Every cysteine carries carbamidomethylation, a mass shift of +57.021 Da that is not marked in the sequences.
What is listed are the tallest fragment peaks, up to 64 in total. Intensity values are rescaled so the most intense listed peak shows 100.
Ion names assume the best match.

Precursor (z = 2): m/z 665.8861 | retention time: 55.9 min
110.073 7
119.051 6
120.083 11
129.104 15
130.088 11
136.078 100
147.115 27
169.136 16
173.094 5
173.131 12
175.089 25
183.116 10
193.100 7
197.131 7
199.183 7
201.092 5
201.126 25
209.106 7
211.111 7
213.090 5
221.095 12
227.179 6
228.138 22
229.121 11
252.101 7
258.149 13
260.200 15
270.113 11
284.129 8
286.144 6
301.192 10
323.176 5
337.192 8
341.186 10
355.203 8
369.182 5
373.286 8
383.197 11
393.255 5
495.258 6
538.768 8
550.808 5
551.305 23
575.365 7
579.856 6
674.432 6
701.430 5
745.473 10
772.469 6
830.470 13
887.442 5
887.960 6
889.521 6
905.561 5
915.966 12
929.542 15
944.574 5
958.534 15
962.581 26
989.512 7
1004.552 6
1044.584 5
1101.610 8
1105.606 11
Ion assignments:
| m/z | ion |
|---|---|
| 120.083 | imm(F) |
| 129.104 | y1-H2O |
| 130.088 | y1-NH3 |
| 147.115 | y1 |
| 252.101 | b3-H2O |
| 270.113 | b3 |
| 341.186 | a4 |
| 369.182 | b4 |
| 393.255 | y3 |
| 579.856 | y11++ |
| 905.561 | y8 |
| 944.574 | y9-H2O |
| 962.581 | y9 |
Putative IDs:
* N[Deamidated]GPVGTVQLAFVK - 0.98
Theoretical neutral mass: 1329.7293 Da
Precursor mass error: +21.3 ppm
Matched intensity: 20%
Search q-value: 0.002
Protein: Replicative DNA helicase (dnaC, A0A1D2LGJ3)
Protein positions: 422-434
Order taken from the database: N1-G2, T6-A10, F11-V12

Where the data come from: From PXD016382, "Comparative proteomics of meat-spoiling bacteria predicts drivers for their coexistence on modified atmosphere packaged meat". Conditions of this sample: material: bacterial cells; medium: meat simulation medium; time: exponential growth phase. Proteolysis: trypsin. Fragmentation by HCD; spectra measured on Q Exactive HF-X.